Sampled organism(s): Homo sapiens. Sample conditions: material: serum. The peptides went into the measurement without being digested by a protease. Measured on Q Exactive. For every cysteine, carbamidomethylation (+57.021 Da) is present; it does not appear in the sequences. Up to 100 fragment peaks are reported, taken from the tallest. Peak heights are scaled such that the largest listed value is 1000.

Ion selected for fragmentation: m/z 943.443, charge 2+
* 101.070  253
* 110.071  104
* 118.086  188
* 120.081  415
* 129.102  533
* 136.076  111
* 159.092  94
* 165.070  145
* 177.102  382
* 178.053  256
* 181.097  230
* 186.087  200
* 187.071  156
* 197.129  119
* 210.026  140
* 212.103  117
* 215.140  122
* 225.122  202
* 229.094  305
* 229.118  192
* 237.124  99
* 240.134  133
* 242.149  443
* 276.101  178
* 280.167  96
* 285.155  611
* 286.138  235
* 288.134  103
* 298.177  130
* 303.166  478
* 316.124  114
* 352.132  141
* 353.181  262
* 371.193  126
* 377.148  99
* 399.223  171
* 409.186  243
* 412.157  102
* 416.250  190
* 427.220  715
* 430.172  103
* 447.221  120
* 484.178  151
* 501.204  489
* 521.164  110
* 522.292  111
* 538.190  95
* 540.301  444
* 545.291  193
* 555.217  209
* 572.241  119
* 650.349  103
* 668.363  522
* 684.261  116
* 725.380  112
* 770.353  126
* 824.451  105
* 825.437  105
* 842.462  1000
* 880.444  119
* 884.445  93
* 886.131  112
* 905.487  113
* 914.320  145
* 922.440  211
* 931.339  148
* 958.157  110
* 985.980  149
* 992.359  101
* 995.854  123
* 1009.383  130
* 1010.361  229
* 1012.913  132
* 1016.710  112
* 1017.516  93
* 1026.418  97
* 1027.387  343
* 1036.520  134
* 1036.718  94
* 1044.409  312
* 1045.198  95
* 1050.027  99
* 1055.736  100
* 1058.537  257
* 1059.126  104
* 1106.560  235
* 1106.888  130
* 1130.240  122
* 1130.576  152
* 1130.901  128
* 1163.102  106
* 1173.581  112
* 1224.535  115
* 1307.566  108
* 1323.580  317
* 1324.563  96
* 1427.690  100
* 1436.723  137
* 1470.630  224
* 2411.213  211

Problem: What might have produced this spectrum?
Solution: NNSNAAEDDLPTVELQGV (99%)

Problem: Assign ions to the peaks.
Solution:
mz,ion
101.070,Imm-Q
118.086,y1
229.094,b2
280.167,PTV-H2O internal
285.155,y3-H2O
286.138,y3-NH3
298.177,PTV internal
303.166,y3
316.124,b3
353.181,ELQ-H2O internal
371.193,ELQ internal
399.223,y4-NH3
412.157,b4-H2O
416.250,y4
427.220,DLPT internal
430.172,b4
484.178,b5-NH3
501.204,b5
540.301,PTVEL internal
545.291,y5
555.217,b6-NH3
572.241,b6
668.363,PTVELQ internal
684.261,b7-NH3
824.451,y8-H2O
825.437,y8-NH3
842.462,y8
914.320,b9-NH3
931.339,b9
1026.418,b10-H2O
1027.387,b10-NH3
1323.580,b13-H2O
1324.563,b13-NH3
1470.630,b14

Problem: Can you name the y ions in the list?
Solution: y1, y3, y4, y5 and y8.